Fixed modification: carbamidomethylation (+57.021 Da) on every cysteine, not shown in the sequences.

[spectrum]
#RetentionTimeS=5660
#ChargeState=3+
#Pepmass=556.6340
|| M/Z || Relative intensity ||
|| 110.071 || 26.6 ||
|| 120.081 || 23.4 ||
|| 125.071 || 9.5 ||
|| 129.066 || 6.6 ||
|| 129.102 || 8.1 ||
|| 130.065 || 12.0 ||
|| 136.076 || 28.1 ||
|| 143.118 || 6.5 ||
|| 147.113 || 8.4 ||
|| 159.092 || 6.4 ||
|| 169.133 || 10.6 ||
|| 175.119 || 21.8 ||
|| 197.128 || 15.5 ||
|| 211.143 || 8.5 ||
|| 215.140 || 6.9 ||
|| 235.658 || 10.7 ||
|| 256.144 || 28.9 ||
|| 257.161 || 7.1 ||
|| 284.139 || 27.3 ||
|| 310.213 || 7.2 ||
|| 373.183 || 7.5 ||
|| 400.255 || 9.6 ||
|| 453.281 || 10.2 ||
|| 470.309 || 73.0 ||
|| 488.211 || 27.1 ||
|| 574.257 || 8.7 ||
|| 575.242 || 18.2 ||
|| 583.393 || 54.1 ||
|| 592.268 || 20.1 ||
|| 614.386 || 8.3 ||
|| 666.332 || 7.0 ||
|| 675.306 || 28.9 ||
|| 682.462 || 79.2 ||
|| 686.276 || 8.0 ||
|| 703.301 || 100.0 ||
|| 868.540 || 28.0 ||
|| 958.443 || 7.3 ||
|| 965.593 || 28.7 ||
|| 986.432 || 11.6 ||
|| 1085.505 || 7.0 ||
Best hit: RTDDSQPWVLPVVR - confident, 99%
Mods: none | Chemical formula: C74H118N22O22 | Precursor error: +0.6 ppm | Intensity explained: 77% | Cleavages seen: 9 of 13 | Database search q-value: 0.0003 | Protein's organism: Bos taurus | Neutral mass: 1666.880 Da | Peptide ends: one end was not made by the enzyme
Assignments: 175.119 (y1), 470.309 (y4), 235.658 (y4^2+), 583.393 (y5), 682.462 (y6), 868.540 (y7), 965.593 (y8), 373.183 (b3), 488.211 (b4), 575.242 (b5), 703.301 (b6), 986.432 (b8), 1085.505 (b9), 257.161 (y2-17), 453.281 (y4-17), 686.276 (b6-17), 675.306 (a6), 958.443 (a8), 169.133 (internal PV-28), 197.128 (internal PV), 211.143 (internal LP), 256.144 (internal PW-28), 284.139 (internal PW), 310.213 (internal VLP), 159.092 (imm(W))

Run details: Origin (species): Bos taurus. Limited proteolysis coupled to mass spectrometry (LiP-MS) was used to map structural changes in the rod cyclic nucleotide-gated channel when it binds calmodulin, directly in native bovine rod outer segment membranes. Membrane suspensions were incubated with increasing amounts of calmodulin (0-3 ug) and briefly digested with proteinase K (LiP), or mock-treated with water as trypsin-only controls, in quadruplicates. The sample: material: rod outer segment membranes. Digested with trypsin. MS2 spectra: HCD, acquired on Orbitrap Exploris 480.